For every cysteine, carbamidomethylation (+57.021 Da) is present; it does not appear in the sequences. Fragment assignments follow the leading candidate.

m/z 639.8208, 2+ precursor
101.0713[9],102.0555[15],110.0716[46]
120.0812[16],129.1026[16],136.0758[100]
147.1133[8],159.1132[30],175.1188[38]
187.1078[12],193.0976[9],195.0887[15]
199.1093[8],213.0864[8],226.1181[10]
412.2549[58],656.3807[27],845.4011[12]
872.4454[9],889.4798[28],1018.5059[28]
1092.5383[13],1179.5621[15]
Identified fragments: 147.1133 y1, 412.2549 y4, 656.3807 y6, 872.4454 y8, 1092.5383 y10, 1179.5621 y11, 187.1078 b2, 129.1026 y1-H2O, 226.1181 b3-H2O, 159.1132 a2, 199.1093 int. TP, 120.0812 imm. F, 136.0758 imm. Y
Candidates, best first: {"VSGYDTPFPPAK": "99%"}
Theoretical neutral mass: 1277.6292 Da
Mass error: -1.7 ppm
Bonds covered: 6 of 11
Measured neutral mass: 1277.627 Da

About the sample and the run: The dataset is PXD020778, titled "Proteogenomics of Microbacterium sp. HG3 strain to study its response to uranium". Organism of origin: Microbacterium sp. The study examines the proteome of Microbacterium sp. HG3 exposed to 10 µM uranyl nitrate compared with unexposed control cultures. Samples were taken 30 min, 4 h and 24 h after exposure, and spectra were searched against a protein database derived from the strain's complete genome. Experimental condition: strain: HG3. Protease: trypsin. Mass spectrometer used: Q Exactive HF.